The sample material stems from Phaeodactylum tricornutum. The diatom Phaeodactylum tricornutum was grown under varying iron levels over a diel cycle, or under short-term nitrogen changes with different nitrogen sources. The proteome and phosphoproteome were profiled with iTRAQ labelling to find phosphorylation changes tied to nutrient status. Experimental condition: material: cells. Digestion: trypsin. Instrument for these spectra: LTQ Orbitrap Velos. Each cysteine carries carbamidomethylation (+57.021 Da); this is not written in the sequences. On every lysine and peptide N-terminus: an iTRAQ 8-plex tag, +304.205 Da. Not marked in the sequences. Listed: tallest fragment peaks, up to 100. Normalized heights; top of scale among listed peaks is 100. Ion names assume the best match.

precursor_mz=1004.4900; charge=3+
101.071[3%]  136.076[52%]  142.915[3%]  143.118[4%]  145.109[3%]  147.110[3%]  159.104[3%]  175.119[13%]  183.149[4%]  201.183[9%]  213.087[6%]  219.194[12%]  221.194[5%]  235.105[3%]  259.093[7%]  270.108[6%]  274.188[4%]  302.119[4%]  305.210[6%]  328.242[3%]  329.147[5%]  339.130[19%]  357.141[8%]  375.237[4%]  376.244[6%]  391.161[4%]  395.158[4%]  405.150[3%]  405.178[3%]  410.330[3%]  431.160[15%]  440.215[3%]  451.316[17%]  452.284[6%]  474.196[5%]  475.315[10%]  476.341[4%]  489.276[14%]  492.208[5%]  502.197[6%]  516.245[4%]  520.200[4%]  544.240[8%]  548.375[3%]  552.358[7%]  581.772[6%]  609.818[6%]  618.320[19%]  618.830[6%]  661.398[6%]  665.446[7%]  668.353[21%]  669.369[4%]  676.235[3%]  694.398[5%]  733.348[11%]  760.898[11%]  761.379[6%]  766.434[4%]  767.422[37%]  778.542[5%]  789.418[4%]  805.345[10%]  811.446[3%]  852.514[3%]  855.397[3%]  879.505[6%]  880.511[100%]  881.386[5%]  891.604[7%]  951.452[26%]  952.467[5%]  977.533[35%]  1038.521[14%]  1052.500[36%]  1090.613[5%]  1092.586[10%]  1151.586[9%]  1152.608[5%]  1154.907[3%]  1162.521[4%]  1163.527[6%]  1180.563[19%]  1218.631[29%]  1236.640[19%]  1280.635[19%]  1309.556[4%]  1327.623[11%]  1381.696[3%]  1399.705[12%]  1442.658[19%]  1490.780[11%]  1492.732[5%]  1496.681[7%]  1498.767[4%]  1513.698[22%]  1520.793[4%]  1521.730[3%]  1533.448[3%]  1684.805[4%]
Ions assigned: {"175.119": "y(1)", "274.188": "y(2)", "375.237": "y(3)", "489.276": "y(4)", "618.320": "y(5)", "733.348": "y(6)", "951.452": "y(8)", "1052.500": "y(9)", "1180.563": "y(10)", "1327.623": "y(11)", "1442.658": "y(12)", "1513.698": "y(13)", "452.284": "b(1)", "668.353": "b(3)", "767.422": "b(4)", "880.511": "b(5)", "1092.586": "b(7)", "1236.640": "b(9)", "1399.705": "b(10)", "1498.767": "b(11)", "1684.805": "b(13)", "1163.527": "y(10)-17", "581.772": "y(10)-18(2+)", "1496.681": "y(13)-17", "1218.631": "b(9)-18", "1381.696": "b(10)-18", "852.514": "a(5)", "213.087": "int(PD)", "270.108": "int(PDG)", "357.141": "int(PDGS)", "391.161": "int(DFQ)", "492.208": "int(DFQT)", "520.200": "int(PDGSY)", "101.071": "imm. Q", "136.076": "imm. Y", "305.210": "tag ion"}
Putative IDs:
1. FTDVLPDGSYVADFQTAFDENTVR 0.99
PTMs: only the fixed ones; Calculated mass: 3010.4503 Da; Mass error: -0.7 ppm; Intensity explained: 57%; Bond coverage: 19 of 23; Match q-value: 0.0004; From protein: SSD domain-containing protein (PHATR_46867, B5Y414); Observed mass: 3010.448 Da